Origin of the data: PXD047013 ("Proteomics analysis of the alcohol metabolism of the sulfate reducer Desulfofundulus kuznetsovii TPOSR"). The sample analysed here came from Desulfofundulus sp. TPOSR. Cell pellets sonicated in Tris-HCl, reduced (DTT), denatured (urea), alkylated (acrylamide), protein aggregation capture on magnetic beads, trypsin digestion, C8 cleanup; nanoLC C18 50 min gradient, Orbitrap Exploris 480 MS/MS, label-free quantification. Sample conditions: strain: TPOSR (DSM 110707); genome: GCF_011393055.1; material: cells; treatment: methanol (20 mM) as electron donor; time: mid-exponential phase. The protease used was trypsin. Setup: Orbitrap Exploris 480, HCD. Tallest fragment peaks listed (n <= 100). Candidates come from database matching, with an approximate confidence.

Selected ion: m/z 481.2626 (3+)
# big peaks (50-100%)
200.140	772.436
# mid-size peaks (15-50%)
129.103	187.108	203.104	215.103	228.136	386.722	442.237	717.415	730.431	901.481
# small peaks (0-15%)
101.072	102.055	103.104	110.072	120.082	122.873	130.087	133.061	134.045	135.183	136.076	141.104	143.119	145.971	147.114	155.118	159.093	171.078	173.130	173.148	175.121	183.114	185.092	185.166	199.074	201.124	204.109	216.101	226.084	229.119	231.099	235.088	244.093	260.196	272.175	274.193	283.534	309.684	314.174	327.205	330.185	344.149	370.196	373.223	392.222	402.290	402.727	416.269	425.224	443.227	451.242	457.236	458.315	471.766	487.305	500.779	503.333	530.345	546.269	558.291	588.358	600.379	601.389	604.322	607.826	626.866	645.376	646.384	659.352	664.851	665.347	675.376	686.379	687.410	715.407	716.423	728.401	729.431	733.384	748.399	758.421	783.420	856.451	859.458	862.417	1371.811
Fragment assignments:
m/z 175.12: y(1)
m/z 503.33: y(4)
m/z 309.68: y(5)++
m/z 675.38: y(6)
m/z 772.44: y(7)
m/z 386.72: y(7)++
m/z 901.48: y(8)
m/z 451.24: y(8)++
m/z 500.78: y(9)++
m/z 558.29: y(10)++
m/z 607.83: y(11)++
m/z 228.14: b(2)
m/z 327.21: b(3)
m/z 442.24: b(4)
m/z 200.14: a(2)
m/z 314.17: internal VDV
m/z 344.15: internal DVE
m/z 102.06: imm E
Potential peptides:
1) NLVDVEPGDTVKR 0.99
Modified residues: none
Elemental formula: C61H104N18O22
Intensity explained: 42%
Cleavages seen: 9 of 12
From protein: Uncharacterized 2Fe-2 and 4Fe-4S clusters-containing protein, contains DUF4445 domain (SAMN02745219_00701, A0A1M6CJC2)
Position in protein: 119-131
Peptide ends: one end was not made by the enzyme
Order taken from the database: N1-L2, T10-K12